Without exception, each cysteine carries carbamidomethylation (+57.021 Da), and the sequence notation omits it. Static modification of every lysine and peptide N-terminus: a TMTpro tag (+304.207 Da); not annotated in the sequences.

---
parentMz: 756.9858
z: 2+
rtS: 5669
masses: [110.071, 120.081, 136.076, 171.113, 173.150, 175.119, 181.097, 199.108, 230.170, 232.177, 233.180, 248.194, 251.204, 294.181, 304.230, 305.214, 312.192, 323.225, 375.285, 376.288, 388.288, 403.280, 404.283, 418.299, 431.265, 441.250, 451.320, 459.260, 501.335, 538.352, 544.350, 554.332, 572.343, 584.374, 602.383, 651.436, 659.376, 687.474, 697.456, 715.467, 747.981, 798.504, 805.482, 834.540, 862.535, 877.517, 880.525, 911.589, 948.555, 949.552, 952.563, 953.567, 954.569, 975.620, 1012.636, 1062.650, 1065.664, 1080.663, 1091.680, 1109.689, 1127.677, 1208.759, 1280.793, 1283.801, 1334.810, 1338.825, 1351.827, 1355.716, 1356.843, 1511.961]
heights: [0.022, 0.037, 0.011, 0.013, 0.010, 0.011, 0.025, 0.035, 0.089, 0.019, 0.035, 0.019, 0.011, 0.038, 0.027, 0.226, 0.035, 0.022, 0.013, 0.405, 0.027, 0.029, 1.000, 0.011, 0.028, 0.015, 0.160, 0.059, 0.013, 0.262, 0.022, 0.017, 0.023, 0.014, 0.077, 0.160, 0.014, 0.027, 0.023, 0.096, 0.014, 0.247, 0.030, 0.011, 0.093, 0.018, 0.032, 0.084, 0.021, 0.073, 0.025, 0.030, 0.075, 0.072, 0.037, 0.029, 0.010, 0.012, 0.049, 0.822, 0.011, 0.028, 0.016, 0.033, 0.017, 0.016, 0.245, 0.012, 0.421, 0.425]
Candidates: {"VPTIFLSK": "firm, 99%"}
Error: -0.1 ppm
Intensity explained: 68%
Backbone bonds with an ion: 7 of 7
Measured neutral mass: 1511.957 Da
Labelled peaks:
b1 404.283
y7 1109.689
a1 376.288
y2 538.352
y4 798.504
cleaved tag 305.214
y3 651.436
y1 451.320
b4 715.467
b5 862.535
y5 911.589
b3 602.383
b6 975.620
internal PTIF 459.260
y7-H2O 1091.680
internal PTI-H2O 294.181
immonium F 120.081
y6 1012.636
internal PTI 312.192
internal PT 199.108
b7 1062.650
a4 687.474
internal PT-H2O 181.097
internal PTIFL 572.343
b4-H2O 697.456
b3-H2O 584.374
internal PTIFLS 659.376
precursor-H2O++ 747.981
internal PT-CO 171.113
b2 501.335
a5 834.540

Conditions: Organism: Rattus norvegicus. Experimental condition: material: hippocampus; time: young adult (8 weeks old at start); tmt mix: ethanol gavage and water gavage rats; fraction: 1. Peptides were produced with trypsin as the protease. The instrument was Q Exactive HF.